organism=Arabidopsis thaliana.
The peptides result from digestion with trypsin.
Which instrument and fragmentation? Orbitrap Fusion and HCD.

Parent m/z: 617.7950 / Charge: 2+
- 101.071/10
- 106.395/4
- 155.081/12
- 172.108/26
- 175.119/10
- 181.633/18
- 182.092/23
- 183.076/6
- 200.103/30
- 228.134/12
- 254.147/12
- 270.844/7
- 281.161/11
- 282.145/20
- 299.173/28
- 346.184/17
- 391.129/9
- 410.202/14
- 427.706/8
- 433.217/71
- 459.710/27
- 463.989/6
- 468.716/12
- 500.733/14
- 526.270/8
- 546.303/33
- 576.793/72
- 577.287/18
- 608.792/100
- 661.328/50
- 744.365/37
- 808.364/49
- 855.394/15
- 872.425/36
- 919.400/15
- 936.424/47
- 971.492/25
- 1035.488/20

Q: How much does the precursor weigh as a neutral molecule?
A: First m/z − 1.00728, then × 2: 1233.575 Da.

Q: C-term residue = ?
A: The residue is arginine (R).

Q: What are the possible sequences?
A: {"QAVQM[+15.9949]DISGNR": "99%"}

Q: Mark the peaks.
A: [(175.12, "y1"), (346.18, "y3"), (433.22, "y4"), (546.30, "y5"), (661.33, "y6"), (808.36, "y7"), (936.42, "y8"), (468.72, "y8++"), (1035.49, "y9"), (200.10, "b2"), (299.17, "b3"), (744.37, "y7-CH4SO"), (872.43, "y8-CH4SO"), (919.40, "y8-NH3"), (459.71, "y8-H2O++"), (971.49, "y9-CH4SO"), (182.09, "b2-H2O"), (183.08, "b2-NH3"), (281.16, "b3-H2O"), (282.15, "b3-NH3"), (410.20, "b4-NH3"), (101.07, "a1"), (172.11, "a2"), (608.79, "precursor-H2O++"), (228.13, "internal VQ"), (391.13, "internal QM[+15.9949]D")]

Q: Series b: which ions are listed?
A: b2 and b3.

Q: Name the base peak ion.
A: The peak at m/z 608.792 is the ion precursor-H2O++, which here means the whole peptide after loss of water.